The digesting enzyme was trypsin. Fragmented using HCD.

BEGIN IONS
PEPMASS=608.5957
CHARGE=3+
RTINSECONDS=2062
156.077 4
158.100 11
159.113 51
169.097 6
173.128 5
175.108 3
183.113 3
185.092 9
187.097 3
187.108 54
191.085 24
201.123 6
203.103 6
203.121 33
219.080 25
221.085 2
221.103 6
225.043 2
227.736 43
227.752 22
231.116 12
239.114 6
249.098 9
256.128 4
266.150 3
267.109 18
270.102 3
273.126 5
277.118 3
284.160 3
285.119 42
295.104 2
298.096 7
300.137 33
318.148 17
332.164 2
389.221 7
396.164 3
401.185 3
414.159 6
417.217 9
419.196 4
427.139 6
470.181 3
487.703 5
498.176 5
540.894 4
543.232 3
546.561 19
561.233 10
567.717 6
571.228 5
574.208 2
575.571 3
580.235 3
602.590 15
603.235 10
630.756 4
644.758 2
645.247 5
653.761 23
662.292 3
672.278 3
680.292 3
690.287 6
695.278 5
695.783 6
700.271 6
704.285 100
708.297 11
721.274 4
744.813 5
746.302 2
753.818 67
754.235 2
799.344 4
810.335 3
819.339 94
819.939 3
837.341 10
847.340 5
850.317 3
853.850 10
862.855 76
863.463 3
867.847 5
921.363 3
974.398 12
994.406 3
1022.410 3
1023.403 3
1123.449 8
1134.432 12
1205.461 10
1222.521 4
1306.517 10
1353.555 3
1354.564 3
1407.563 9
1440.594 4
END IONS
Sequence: VAM[Oxidation]VTTAC[Carbamidomethyl]HEFFEHE [almost certain, 99%]
Elemental formula: C79H114N20O26S2
Calculated mass: 1822.7655 Da
Mass error: -0.1 ppm
Share of listed intensity explained: 57%
Observed mass: 1822.765 Da
Specificity: one end was not made by the enzyme
Residues the ladder does not order: A2-M3, H14-E15
Assignments: {"internal-VT-CO": 173.128, "internal-TT-CO": 175.108, "internal-VT-H2O": 183.113, "internal-TT-H2O": 185.092, "internal-AM[Oxidation]-CO": 191.085, "internal-VT": 201.123, "internal-TT": 203.103, "internal-AM[Oxidation]": 219.080, "y(2)-H2O": 267.109, "internal-C[Carbamidomethyl]H-CO": 270.102, "internal-EF": 277.118, "y(2)": 285.119, "internal-C[Carbamidomethyl]H": 298.096, "b(3)-H2O": 300.137, "b(3)": 318.148, "a(4)": 389.221, "y(3)": 414.159, "b(4)": 417.217, "internal-AM[Oxidation]VT": 419.196, "internal-C[Carbamidomethyl]HE": 427.139, "internal-TAC[Carbamidomethyl]H": 470.181, "y(7)^2": 487.703, "internal-AC[Carbamidomethyl]HE": 498.176, "y(4)": 561.233, "y(8)^2": 567.717, "internal-C[Carbamidomethyl]HEF": 574.208, "y(14)^3": 575.571, "precursor-H2O^3": 602.590, "y(9)^2": 603.235, "y(10)-H2O^2": 644.758, "y(10)^2": 653.761, "y(5)-H2O": 690.287, "y(11)-H2O^2": 695.278, "y(11)-H2O^2 isotope": 695.783, "y(11)^2": 704.285, "y(5)": 708.297, "y(12)-H2O^2": 744.813, "y(12)^2": 753.818, "y(6)": 837.341, "y(14)-H2O^2": 853.850, "y(14)^2": 862.855, "y(7)": 974.398, "y(8)": 1134.432, "y(9)": 1205.461, "y(10)": 1306.517, "y(11)": 1407.563}